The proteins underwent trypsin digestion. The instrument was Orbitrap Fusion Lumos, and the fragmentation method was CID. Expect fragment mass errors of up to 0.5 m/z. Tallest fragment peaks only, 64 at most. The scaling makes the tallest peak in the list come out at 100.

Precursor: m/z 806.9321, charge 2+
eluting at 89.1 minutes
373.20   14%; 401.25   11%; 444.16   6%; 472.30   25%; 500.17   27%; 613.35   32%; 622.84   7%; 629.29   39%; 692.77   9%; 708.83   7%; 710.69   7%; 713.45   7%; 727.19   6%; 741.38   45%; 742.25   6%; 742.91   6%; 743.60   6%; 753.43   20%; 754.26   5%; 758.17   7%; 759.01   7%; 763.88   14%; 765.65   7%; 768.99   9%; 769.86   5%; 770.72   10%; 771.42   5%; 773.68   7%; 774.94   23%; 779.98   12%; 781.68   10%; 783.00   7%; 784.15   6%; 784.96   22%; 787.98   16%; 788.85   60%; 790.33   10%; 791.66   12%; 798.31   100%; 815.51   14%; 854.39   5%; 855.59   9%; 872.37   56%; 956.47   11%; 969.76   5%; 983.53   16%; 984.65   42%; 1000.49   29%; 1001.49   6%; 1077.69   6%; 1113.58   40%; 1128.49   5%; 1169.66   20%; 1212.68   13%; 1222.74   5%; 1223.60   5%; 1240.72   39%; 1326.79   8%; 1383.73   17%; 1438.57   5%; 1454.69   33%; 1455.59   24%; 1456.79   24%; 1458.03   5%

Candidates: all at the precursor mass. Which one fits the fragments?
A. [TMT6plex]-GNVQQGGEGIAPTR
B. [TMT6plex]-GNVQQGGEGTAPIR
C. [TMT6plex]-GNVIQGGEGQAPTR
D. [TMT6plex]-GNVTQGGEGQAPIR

Option C. Match counts for b and y ions: 11 for A, 7 for B, 20 for C and 7 for D.

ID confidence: 0.99
Matched peaks:
- 444.16: y4
- 629.29: y6
- 815.51: y8
- 872.37: y9
- 1000.49: y10
- 1113.58: y11
- 1212.68: y12
- 1326.79: y13
- 401.25: b2
- 500.17: b3
- 613.35: b4
- 741.38: b5
- 855.59: b7
- 984.65: b8
- 1169.66: b10
- 1240.72: b11
- 854.39: y9-H2O
- 1222.74: b11-H2O
- 472.30: a3
- 713.45: a5
- 956.47: a8
- 373.20: y3 or a2
- 742.25: b5 13C
- 1001.49: y10 13C